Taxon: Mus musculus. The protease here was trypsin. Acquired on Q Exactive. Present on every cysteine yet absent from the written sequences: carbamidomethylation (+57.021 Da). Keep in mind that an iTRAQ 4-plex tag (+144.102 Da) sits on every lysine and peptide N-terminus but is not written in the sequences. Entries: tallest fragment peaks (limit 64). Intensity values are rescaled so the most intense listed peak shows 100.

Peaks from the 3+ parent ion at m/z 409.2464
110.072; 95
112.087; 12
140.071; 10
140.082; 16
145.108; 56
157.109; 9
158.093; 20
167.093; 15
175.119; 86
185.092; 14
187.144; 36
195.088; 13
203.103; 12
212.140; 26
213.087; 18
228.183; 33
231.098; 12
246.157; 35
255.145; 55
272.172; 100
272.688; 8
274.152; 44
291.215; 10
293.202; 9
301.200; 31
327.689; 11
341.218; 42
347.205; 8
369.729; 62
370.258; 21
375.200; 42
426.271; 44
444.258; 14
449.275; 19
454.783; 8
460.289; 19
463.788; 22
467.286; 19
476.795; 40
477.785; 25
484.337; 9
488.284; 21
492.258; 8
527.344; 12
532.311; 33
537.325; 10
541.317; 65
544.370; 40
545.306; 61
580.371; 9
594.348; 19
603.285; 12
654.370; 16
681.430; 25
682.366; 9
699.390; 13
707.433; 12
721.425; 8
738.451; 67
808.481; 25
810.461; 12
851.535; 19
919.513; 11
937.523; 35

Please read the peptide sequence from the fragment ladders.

The precursor, m/z 409.2464 with charge state 3+, has neutral mass 1224.717 Da.

y series, read from the C-terminus, starting from water plus a proton (19.018):
y1 175.119: +156.101 = R
y2 272.172: +97.053 = P
y3 544.370: +272.198 = K(+144.10)
y4 681.430: +137.060 = H
y5 738.451: +57.021 = G
y6 851.535: +113.084 = L/I
Last y ion to MH+: 374.19 = a gap that fits E + T, after taking off the terminal +144.10 (order open)

For the b series, read from the N-terminus and start from a proton (1.007):
b1 274.152: +273.145 = E with the terminal +144.10
b2 375.200: +101.048 = T
b3 488.284: +113.084 = L/I
b4 545.306: +57.022 = G
b5 682.366: +137.060 = H
Mass difference, last b ion to MH+ minus H2O: 525.35 = an open gap

The peptide assignment is ETLGHKPR, for which the calculated mass is 1224.718 Da. Note that the steps do not separate L from I.

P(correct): 99%
Matched peaks:
H immonium: 110.072
R-NH3 immonium: 112.087
whole tag: 145.108
y1-H2O: 157.109
y1-NH3: 158.093
int. GH-CO: 167.093
y1: 175.119
int. GH: 195.088
a1: 246.157
y2-NH3: 255.145
y2: 272.172
y3++: 272.688
b1: 274.152
y4++: 341.218
a2: 347.205
y5++: 369.729
int. KP: 370.258
b2: 375.200
y6++: 426.271
a3: 460.289
int. GHK: 467.286
y7++: 476.795
b6++: 477.785
b3: 488.284
y3-NH3: 527.344
y3: 544.370
b4: 545.306
int. LGHK: 580.371
a5: 654.370
y4: 681.430
b5: 682.366
y5-NH3: 721.425
y5: 738.451
y6: 851.535